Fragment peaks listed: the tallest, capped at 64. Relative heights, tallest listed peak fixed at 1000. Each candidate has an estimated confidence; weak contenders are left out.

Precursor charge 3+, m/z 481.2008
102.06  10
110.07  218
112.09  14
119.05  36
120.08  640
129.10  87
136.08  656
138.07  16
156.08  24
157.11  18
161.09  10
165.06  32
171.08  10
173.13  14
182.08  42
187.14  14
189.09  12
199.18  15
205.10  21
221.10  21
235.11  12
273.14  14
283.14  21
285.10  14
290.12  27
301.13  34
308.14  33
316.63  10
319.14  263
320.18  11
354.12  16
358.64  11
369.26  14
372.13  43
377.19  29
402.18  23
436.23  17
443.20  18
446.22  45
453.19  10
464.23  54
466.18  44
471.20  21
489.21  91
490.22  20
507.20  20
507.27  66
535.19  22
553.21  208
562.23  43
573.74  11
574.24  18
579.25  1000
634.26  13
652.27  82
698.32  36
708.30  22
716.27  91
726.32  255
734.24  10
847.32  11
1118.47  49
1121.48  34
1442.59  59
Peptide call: RYGSDFYSM[Oxidation]HY
ID confidence: 99%
Chemical formula: C65H84N16O20S; Calculated monoisotopic mass: 1440.5769 Da; Error: +2.6 ppm; Intensity explained: 82%; Order not shown by the fragments: R1-Y2
Assigned peaks:
182.08 → y1
319.14 → y2
466.18 → y3
553.21 → y4
716.27 → y5
358.64 → y5++
320.18 → b2
377.19 → b3
464.23 → b4
579.25 → b5
726.32 → b6
562.23 → b9++
301.13 → y2-H2O
402.18 → y3-CH4SO
489.21 → y4-CH4SO
535.19 → y4-H2O
652.27 → y5-CH4SO
446.22 → b4-H2O
708.30 → b6-H2O
436.23 → a4
285.10 → int. M[Oxidation]H
354.12 → int. SM[Oxidation]H-H2O
372.13 → int. SM[Oxidation]H
110.07 → imm H
112.09 → imm R-NH3
120.08 → imm F
136.08 → imm Y

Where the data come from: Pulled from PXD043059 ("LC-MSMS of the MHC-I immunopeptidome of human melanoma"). The sample derives from Homo sapiens. Sample conditions: extract: MHC class I immunoprecipitated peptides. Sample preparation did not include digestion with a protease. The spectra were recorded on orbitrap.